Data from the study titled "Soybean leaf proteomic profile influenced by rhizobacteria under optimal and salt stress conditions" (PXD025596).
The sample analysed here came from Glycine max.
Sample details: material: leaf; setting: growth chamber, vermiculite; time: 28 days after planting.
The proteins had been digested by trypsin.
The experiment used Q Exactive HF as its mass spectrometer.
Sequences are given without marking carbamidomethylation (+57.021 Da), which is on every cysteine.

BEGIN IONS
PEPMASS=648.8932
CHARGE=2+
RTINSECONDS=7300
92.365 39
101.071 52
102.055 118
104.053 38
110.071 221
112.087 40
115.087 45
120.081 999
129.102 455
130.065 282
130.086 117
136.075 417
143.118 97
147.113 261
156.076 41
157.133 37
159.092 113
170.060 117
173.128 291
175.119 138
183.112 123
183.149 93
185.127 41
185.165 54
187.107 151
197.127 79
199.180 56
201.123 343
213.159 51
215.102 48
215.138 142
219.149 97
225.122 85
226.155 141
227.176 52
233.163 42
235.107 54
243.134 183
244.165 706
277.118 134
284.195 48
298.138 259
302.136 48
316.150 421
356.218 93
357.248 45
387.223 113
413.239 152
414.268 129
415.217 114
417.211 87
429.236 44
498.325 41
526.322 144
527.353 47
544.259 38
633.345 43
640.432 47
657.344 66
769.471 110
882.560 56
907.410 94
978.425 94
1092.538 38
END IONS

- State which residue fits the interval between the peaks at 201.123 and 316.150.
  The distance between the peaks is 115.027, which fits the residue mass of aspartate (D), 115.027.

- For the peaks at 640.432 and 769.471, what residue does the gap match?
  Spacing 129.039 -> glutamate (E), residue mass 129.043.

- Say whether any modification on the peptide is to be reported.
  No, none to report.

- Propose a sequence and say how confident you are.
  LSDVLELIGIPK
How sure: secure, 99%

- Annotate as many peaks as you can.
  244.165 -> y2, 129.102 -> y1-H2O, 316.150 -> b3, 201.123 -> b2, 173.128 -> a2, 147.113 -> y1, 298.138 -> b3-H2O, 413.239 -> internal-ELIG, 226.155 -> y2-H2O, 414.268 -> y4, 183.112 -> b2-H2O, 102.055 -> E immonium, 130.086 -> y1-NH3, 415.217 -> b4, 387.223 -> a4, 769.471 -> y7, 356.218 -> internal-LEL, 657.344 -> b6, 882.560 -> y8, 284.195 -> internal-LIG, 302.136 -> internal-SDV, 527.353 -> y5, 640.432 -> y6, 357.248 -> y3

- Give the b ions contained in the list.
  b2, b3, b4 and b6.

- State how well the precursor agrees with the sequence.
  Against the calculated m/z of 648.8923, the error is +1.4 ppm.